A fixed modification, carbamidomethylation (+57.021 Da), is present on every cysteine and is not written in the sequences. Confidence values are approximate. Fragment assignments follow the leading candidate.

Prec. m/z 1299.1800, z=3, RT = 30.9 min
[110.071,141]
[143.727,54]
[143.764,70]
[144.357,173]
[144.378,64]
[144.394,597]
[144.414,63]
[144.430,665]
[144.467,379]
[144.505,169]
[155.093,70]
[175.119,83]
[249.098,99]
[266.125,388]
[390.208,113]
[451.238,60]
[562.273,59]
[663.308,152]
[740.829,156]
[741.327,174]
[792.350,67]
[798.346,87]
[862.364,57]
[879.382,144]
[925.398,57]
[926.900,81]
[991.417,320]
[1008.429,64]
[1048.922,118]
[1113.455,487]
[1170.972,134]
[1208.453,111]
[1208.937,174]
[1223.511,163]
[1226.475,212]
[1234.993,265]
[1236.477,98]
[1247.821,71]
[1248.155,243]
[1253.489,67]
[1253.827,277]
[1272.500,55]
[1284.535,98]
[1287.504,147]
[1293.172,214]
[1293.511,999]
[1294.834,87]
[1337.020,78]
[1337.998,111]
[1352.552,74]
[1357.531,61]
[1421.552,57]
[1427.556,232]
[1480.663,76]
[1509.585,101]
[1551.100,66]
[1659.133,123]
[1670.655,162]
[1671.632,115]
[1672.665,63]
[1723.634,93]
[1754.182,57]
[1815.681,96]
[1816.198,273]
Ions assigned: 110.071 = Imm-H; 175.119 = y1+; 249.098 = b2-NH3+; 266.125 = b2+; 390.208 = y3+; 451.238 = b4+; 562.273 = b5-H2O+; 663.308 = y6+; 740.829 = y13++; 741.327 = y13++ isotope; 792.350 = y7+; 798.346 = y14++; 862.364 = y15++; 879.382 = y8+; 925.398 = b8+; 926.900 = y16++; 991.417 = y17++; 1008.429 = y9+; 1048.922 = y18++; 1113.455 = y19++; 1170.972 = y20++; 1208.453 = b20++; 1223.511 = y11+; 1226.475 = y21-NH3++; 1234.993 = y21++; 1253.489 = y32+++; 1253.827 = y32+++ isotope; 1272.500 = b21++; 1293.172 = precursor-H2O+++; 1293.511 = precursor-NH3+++; 1337.020 = b22++; 1352.552 = y12+; 1421.552 = y24++; 1427.556 = b12+; 1480.663 = y13+; 1670.655 = b14+; 1815.681 = y31++; 1816.198 = y31++ isotope
Best candidate: HQGKESEEEEEDQDEDEEQDKESQESEGSESQR [0.99]
Theoretical neutral mass: 3894.5180 Da
Backbone bonds with an ion: 22 of 32
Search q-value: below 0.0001

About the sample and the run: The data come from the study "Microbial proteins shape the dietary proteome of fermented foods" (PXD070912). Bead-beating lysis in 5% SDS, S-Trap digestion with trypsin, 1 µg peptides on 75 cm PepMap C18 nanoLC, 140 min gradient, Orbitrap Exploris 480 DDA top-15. The sample: material: tempeh; extract: SDS lysate, S-Trap tryptic peptides. Proteins were proteolysed with trypsin. The instrument was Orbitrap Exploris 480, and the fragmentation method was HCD.